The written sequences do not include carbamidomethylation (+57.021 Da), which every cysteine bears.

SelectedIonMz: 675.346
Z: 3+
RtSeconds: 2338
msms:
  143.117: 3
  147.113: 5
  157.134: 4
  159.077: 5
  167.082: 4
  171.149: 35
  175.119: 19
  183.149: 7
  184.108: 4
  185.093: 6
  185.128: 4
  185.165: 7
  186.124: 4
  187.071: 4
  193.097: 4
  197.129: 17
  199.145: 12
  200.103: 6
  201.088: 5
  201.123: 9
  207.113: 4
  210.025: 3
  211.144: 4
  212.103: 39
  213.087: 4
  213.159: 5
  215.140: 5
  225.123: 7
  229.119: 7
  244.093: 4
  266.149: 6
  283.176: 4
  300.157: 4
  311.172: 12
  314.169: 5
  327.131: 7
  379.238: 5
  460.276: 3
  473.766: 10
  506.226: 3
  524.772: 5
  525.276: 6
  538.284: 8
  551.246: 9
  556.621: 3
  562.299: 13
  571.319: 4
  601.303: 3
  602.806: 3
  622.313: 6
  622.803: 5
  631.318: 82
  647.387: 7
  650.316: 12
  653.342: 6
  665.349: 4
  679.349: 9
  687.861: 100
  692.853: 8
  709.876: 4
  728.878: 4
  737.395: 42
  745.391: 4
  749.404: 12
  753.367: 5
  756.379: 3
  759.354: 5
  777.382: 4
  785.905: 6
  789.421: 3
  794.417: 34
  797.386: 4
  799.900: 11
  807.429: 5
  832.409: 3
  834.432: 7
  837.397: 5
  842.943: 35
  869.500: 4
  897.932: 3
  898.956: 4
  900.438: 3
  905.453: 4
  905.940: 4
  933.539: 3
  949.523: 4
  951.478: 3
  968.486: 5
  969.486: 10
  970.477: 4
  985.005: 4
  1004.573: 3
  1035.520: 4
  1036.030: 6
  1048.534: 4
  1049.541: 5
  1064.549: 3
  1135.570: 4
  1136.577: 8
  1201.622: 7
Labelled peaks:
159.077: internal GE-CO
175.119: y1
184.108: internal PN-CO
185.093: internal DP-CO
185.165: internal VI-CO
187.071: internal GE
197.129: a2
201.123: internal ID-CO
207.113: b2-H2O
212.103: internal PN
213.087: internal DP
213.159: internal VI
215.140: internal TI
225.123: b2
229.119: internal ID
300.157: internal IGE
311.172: internal PNV
327.131: internal DPN
473.766: y7²⁺
538.284: y8²⁺
551.246: b5
562.299: y14³⁺
602.806: y9²⁺
622.313: y10-H2O²⁺
622.803: y10-NH3²⁺
631.318: y10²⁺
650.316: b6
679.349: y11-NH3²⁺
687.861: y11²⁺
728.878: y12-NH3²⁺
737.395: y12²⁺
745.391: b7-H2O
785.905: y13-NH3²⁺
794.417: y13²⁺
834.432: y14-NH3²⁺
842.943: y14²⁺
Peptide candidates:
* (-17.03)-QIDPNVIGEEHYTITRR (confidence 99%)
Elemental formula: C88H138N26O29 | Precursor neutral mass: 2023.016 Da | Order taken from the database: Q1-I2, H11-R16

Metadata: The origin of the sample is Burkholderia sp. H5.7(2011). The digestion used trypsin. The peptides were measured on Q Exactive.